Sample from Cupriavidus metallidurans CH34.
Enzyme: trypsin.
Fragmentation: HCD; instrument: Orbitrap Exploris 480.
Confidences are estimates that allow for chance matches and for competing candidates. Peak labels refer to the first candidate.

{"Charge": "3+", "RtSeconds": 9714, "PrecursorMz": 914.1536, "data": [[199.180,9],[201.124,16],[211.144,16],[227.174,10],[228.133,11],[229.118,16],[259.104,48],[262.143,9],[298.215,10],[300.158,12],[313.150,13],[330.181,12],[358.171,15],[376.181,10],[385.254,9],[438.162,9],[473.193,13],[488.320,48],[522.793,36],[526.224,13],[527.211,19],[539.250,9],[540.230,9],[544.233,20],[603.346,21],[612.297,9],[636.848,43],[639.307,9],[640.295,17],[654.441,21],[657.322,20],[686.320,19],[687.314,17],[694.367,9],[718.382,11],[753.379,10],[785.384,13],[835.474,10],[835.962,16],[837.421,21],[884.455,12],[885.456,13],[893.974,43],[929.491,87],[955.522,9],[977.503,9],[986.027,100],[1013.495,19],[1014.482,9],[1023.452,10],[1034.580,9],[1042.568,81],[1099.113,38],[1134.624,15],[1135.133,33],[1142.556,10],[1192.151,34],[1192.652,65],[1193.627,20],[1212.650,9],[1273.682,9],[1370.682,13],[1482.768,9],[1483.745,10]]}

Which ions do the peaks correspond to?
| m/z | ion |
|---|---|
| 488.320 | y4 |
| 603.346 | y5 |
| 718.382 | y6 |
| 522.793 | y9^2 |
| 636.848 | y11^2 |
| 694.367 | y12^2 |
| 837.421 | y15^2 |
| 893.974 | y16^2 |
| 929.491 | y17^2 |
| 986.027 | y18^2 |
| 1042.568 | y19^2 |
| 1099.113 | y20^2 |
| 1134.624 | y21^2 |
| 1192.151 | y22^2 |
| 259.104 | b3 |
| 358.171 | b4 |
| 473.193 | b5 |
| 544.233 | b6 |
| 657.322 | b7 |
| 955.522 | y8-H2O |
| 1370.682 | y12-NH3 |
| 885.456 | y16-NH3^2 |
| 977.503 | y18-NH3^2 |
| 526.224 | b6-H2O |
| 527.211 | b6-NH3 |
| 639.307 | b7-H2O |
| 640.295 | b7-NH3 |
| 753.379 | b8-NH3 |
| 199.180 | int LL-CO |
| 201.124 | int LS |
| 227.174 | int LL |
| 228.133 | int LN |
| 229.118 | int DL |
| 298.215 | int ALL |
| 300.158 | int DAL |
| 1135.133 | y21^2 isotope |
| 1192.652 | y22^2 isotope |

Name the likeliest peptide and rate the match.
SGNVDALLLALNTADLDAVRDDLLSR (confidence 0.99)
Likely also present: DSMGDSLNYLEDGMVVEVVFYNDK [z=3] - y3 376.181, y4 539.250, y6 785.384, y7 884.455, y8 1013.495